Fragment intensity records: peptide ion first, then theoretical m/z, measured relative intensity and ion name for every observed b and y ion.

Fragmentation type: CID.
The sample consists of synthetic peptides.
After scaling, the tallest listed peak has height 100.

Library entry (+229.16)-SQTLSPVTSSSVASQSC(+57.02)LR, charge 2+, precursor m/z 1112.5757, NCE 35
317.202   2.1 b1
445.261   15.8 b2
448.234   2.1 y3
504.251   2.1 y9^2
535.266   5.3 y4
546.308   23.2 b3
547.767   2.1 y10^2
591.283   2.1 y11^2
641.806   9.5 y12^2
659.393   48.4 b4
663.324   4.2 y5
739.867   2.1 y14^2
746.425   66.3 b5
750.356   14.7 y6
783.383   1.1 y15^2
821.393   21.1 y7
839.925   2.1 y16^2
843.477   8.4 b6
890.449   8.4 y17^2
920.462   7.4 y8
942.546   29.5 b7
954.478   1.1 y18^2
1007.494   13.7 y9
1043.593   12.6 b8
1094.526   63.1 y10
1130.625   4.2 b9
1181.558   24.2 y11
1217.657   5.3 b10
1282.606   34.7 y12
1304.690   4.2 b11
1381.674   7.4 y13
1403.758   13.7 b12
1474.795   12.6 b13
1478.727   100.0 y14
1561.827   4.2 b14
1565.759   57.9 y15
1678.843   17.9 y16
1689.886   4.2 b15
1776.918   1.1 b16
1779.891   13.7 y17
1907.949   4.2 y18

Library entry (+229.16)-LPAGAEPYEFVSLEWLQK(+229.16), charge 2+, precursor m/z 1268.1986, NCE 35
376.276   3.0 y1
504.334   6.0 y2
511.344   13.0 b3
568.366   13.0 b4
617.418   13.0 y3
639.403   25.0 b5
689.900   2.0 y9^2
768.445   62.0 b6
803.498   41.0 y4
865.498   8.0 b7
884.480   3.0 y12^2
932.540   34.0 y5
949.001   2.0 y13^2
1013.030   2.0 y15^2
1028.561   3.0 b8
1045.624   17.0 y6
1097.075   52.0 y17^2
1132.656   65.0 y7
1157.604   32.0 b9
1231.725   18.0 y8
1304.672   23.0 b10
1378.793   42.0 y9
1403.741   25.0 b11
1490.773   4.0 b12
1507.836   9.0 y10
1603.857   2.0 b13
1670.899   6.0 y11
1732.900   19.0 b14
1767.952   100.0 y12
1896.995   12.0 y13
1918.979   3.0 b15
1968.032   2.0 y14

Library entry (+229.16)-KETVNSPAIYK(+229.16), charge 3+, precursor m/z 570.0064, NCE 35
244.158   2.3 b2^2
270.173   2.3 y2^2
326.715   1.1 y3^2
344.216   2.3 b4^2
358.265   1.1 b1
376.276   56.8 y1
401.237   5.7 b5^2
410.760   79.5 y5^2
444.753   30.7 b6^2
454.276   11.4 y6^2
487.308   8.0 b2
493.279   8.0 b7^2
511.298   18.2 y7^2
528.798   31.8 b8^2
539.339   100.0 y2
585.340   61.4 b9^2
588.355   9.1 b3
652.423   27.3 y3
666.872   45.5 b10^2
675.877   12.5 y10^2
687.424   43.2 b4
723.460   14.8 y4
801.467   10.2 b5
820.513   25.0 y5
888.499   22.7 b6
907.545   2.3 y6
985.552   1.1 b7
1021.588   1.1 y7

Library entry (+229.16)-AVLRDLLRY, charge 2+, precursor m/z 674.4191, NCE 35
301.207   5.6 b1
338.182   1.9 y2
392.748   7.4 b5^2
400.276   7.4 b2
449.290   1.9 b6^2
451.266   1.9 y3
505.832   5.6 b7^2
513.360   7.4 b3
564.350   72.2 y4
583.882   100.0 b8^2
679.377   7.4 y5
784.488   62.9 b5
897.572   1.9 b6
1010.656   9.3 b7

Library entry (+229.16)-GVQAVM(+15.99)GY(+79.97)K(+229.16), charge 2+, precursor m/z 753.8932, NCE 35
287.192   13.0 b1
376.276   16.0 y1
386.260   32.0 b2
514.319   56.0 b3
585.356   57.0 b4
619.305   8.0 y2
676.327   66.0 y3
684.424   100.0 b5
823.362   40.0 y4
831.460   23.0 b6
888.481   5.0 b7
922.431   25.0 y5
993.468   32.0 y6
1121.526   3.0 y7
1131.511   13.0 b8
1220.595   8.0 y8

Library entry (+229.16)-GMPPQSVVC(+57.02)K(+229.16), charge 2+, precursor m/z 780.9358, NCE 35
287.192   22.0 b1
376.276   18.0 y1
418.232   45.0 b2
515.285   7.0 b3
523.797   7.0 y7^2
536.306   22.0 y2
572.323   75.0 y8^2
635.375   28.0 y3
637.844   2.0 y9^2
734.443   11.0 y4
740.396   11.0 b5
821.475   16.0 y5
827.428   5.0 b6
926.497   13.0 b7
949.534   5.0 y6
1025.565   11.0 b8
1046.587   21.0 y7
1143.639   100.0 y8
1185.596   7.0 b9
1274.680   3.0 y9

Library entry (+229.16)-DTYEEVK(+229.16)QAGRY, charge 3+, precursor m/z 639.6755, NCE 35
345.197   26.7 b1
395.204   6.7 y3
446.245   10.0 b2
466.241   10.0 y4
476.282   10.0 y6^2
525.817   100.0 y7^2
590.338   46.7 y8^2
594.299   10.0 y5
609.308   16.7 b3
654.859   13.3 y9^2
662.363   46.7 b7^2
726.393   73.3 b8^2
736.391   26.7 y10^2
738.351   46.7 b4
761.911   40.0 b9^2
786.915   66.7 y11^2
790.422   46.7 b10^2
867.393   56.7 b5
868.473   16.7 b11^2
951.557   6.7 y6
966.462   6.7 b6

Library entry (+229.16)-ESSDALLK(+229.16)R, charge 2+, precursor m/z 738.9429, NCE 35
359.213   11.0 b1
415.295   39.0 y5^2
446.245   4.0 b2
472.808   4.0 y6^2
516.324   4.0 y7^2
532.377   5.0 y2
533.277   6.0 b3
559.840   33.0 y8^2
645.461   4.0 y3
648.304   100.0 b4
651.887   25.0 b8^2
719.341   8.0 b5
758.545   4.0 y4
829.582   92.0 y5
832.425   8.0 b6
944.609   4.0 y6
945.509   10.0 b7
1031.641   5.0 y7
1118.673   14.0 y8
1302.767   20.0 b8

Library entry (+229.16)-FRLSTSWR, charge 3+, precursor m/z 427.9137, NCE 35
175.119   31.5 y1
224.619   2.2 y3^2
267.173   46.7 b2^2
275.143   2.2 y4^2
323.716   6.5 b3^2
361.198   21.7 y2
367.232   12.0 b4^2
375.201   2.2 y6^2
377.239   21.7 b1
417.755   55.4 b5^2
448.230   44.6 y3
453.251   6.5 y7^2
461.271   54.3 b6^2
533.340   5.4 b2
549.278   38.0 y4
554.311   100.0 b7^2
636.310   32.6 y5
646.424   1.1 b3
749.394   14.1 y6
905.495   1.1 y7
921.536   7.6 b6

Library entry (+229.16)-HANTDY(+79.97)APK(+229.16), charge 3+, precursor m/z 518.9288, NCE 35
237.168   16.0 y2^2
272.686   4.0 y3^2
276.658   2.0 b3^2
327.182   1.0 b4^2
367.229   2.0 b1
376.276   19.0 y1
384.696   18.0 b5^2
394.201   1.0 y4^2
438.266   5.0 b2
451.715   4.0 y5^2
473.328   100.0 y2
502.239   14.0 y6^2
506.210   84.0 b6^2
541.729   66.0 b7^2
544.366   11.0 y3
552.309   4.0 b3
559.260   1.0 y7^2
590.255   2.0 b8^2
653.357   4.0 b4
768.384   2.0 b5
787.395   6.0 y4
902.422   1.0 y5
1011.413   1.0 b6
1082.451   5.0 b7

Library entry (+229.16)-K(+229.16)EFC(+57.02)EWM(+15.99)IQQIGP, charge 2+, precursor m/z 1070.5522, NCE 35
587.428   2.0 b1
669.849   2.0 b6^2
716.471   1.0 b2
743.367   8.0 b7^2
799.909   10.0 b8^2
802.413   3.0 y7
863.539   14.0 b3
927.968   88.0 b10^2
984.510   100.0 b11^2
988.492   2.0 y8
1013.021   68.0 b12^2
1023.570   2.0 b4
1152.612   3.0 b5
1338.692   4.0 b6
1485.727   3.0 b7
1598.811   5.0 b8
1726.870   4.0 b9

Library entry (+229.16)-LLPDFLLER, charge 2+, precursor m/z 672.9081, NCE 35
304.162   2.0 y2
343.254   51.0 b1
417.246   3.0 y3
456.338   100.0 b2
530.330   4.0 y4
553.391   4.0 b3
668.418   39.0 b4
677.398   45.0 y5
792.425   15.0 y6
815.486   10.0 b5
889.478   55.0 y7
928.570   9.0 b6
1002.562   15.0 y8
1041.655   5.0 b7
1170.697   17.0 b8

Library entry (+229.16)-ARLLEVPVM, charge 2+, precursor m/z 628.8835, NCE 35
249.127   3.0 y2
301.207   1.0 b1
342.242   4.0 b4^2
346.180   19.0 y3
406.763   45.0 b5^2
445.248   4.0 y4
456.297   36.0 b6^2
504.824   100.0 b7^2
554.358   93.0 b8^2
570.393   2.0 b3
683.477   4.0 b4
812.519   34.0 b5
911.588   69.0 b6
956.560   1.0 y8
1107.709   6.0 b8

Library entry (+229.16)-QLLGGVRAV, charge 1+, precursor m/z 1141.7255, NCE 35
345.224   2.0 y3
358.229   25.0 b1
444.293   1.0 y4
471.313   49.0 b2
501.314   4.0 y5
558.336   8.0 y6
584.397   69.0 b3
641.418   35.0 b4
671.420   12.0 y7
698.440   58.0 b5
784.504   15.0 y8
797.508   74.0 b6
953.609   100.0 b7
1024.646   38.0 b8